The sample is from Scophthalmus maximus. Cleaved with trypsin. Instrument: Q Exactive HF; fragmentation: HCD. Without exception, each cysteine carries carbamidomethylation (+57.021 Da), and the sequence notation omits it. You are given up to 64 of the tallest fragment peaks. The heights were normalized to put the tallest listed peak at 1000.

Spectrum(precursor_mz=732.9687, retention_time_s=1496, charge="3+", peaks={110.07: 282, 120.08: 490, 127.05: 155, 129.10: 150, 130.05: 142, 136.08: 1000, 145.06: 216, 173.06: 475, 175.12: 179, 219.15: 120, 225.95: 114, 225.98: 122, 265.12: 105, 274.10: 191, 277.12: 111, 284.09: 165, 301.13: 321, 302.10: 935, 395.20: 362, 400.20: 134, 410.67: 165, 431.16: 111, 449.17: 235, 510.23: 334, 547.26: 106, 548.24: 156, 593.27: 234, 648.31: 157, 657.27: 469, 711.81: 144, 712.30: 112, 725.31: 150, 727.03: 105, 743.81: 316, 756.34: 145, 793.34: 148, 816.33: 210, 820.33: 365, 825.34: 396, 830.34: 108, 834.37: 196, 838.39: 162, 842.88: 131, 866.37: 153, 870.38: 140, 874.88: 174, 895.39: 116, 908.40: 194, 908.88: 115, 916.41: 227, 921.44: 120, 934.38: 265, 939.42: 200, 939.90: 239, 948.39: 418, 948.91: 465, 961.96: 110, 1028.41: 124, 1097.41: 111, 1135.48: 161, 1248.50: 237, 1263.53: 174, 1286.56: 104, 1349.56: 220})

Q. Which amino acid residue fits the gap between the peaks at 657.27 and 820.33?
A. Observed 163.06, residue mass 163.06, matched to tyrosine (Y).

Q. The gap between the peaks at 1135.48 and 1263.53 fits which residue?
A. That is a gap of 128.05, so it matches glutamine (Q) (residue mass 128.06).

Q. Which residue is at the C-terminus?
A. R, arginine.

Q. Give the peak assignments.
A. 175.12 y1 | 395.20 y3 | 510.23 y4 | 657.27 y5 | 820.33 y6 | 410.67 y6^2 | 934.38 y7 | 1248.50 y10 | 1349.56 y11 | 743.81 y12^2 | 825.34 y13^2 | 874.88 y14^2 | 173.06 b2 | 302.10 b3 | 449.17 b4 | 1135.48 b10 | 1263.53 b11 | 593.27 y5-64 | 756.34 y6-64 | 870.38 y7-64 | 711.81 y12-64^2 | 793.34 y13-64^2 | 816.33 y13-18^2 | 842.88 y14-64^2 | 939.90 y15-17^2 | 284.09 b3-18 | 431.16 b4-18 | 145.06 a2 | 274.10 a3 | 277.12 internal EF | 301.13 internal YH | 400.20 internal VYH | 110.07 immonium H | 120.08 immonium F | 136.08 immonium Y

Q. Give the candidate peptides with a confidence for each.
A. DGEFVYHTGEQNYM(ox)DYGR
Confidence in the match: 0.99

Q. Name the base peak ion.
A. m/z 136.08 corresponds to immonium Y, i.e. the immonium ion of tyrosine.

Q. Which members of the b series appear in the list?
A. b2, b3, b4, b10 and b11.

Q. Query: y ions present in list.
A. y1, y3, y4, y5, y6, y7, y10, y11, y12, y13 and y14.